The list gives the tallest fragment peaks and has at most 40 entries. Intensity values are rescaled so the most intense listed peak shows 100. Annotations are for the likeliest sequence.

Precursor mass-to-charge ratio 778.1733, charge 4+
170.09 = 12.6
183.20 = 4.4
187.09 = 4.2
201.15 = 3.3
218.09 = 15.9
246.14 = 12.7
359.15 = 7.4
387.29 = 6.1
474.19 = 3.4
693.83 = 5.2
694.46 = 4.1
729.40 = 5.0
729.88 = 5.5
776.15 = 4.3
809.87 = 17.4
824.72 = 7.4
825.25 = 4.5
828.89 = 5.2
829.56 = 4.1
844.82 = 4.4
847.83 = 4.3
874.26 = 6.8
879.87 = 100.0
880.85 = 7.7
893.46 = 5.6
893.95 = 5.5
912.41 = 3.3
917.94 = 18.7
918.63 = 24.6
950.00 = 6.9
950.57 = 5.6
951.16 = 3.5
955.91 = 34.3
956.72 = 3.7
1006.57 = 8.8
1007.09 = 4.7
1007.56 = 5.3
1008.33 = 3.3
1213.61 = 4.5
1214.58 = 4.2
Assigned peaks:
387.29	y6(2+)
729.40	y14(2+)
828.89	y16(2+) +AQ
893.46	y17(2+) +E
1006.57	y19(2+) +LL
1213.61	y23(2+)
809.87	y23(3+)
879.87	y25(3+) +PI
917.94	y26(3+) +D
955.91	y27(3+) +L
246.14	b2 +NM
359.15	b3 +L
474.19	b4 +D
218.09	a2
Assignment: NMLDPITGQKLLEAQAATGGIVDLLSRER, 99%
PTMs: none
Calculated mass: 3108.6601 Da
Intensity explained: 61%
Bond coverage: 9 of 28
Protein: Envoplakin (EVPL, Q92817)
Taxon: Homo sapiens
Residues the ladder does not order: N1-M2, P5-I6, T7-K10, A14-Q15, A16-D23, L24-R29

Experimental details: Sampled organism(s): Homo sapiens. Conditions of this sample: material: cervical cytology cells (ThinPrep liquid-based sample); method: Orbitrap Fusion Lumos, DDA. The digestion used trypsin. MS2 resolution: low (0.5 m/z tolerance).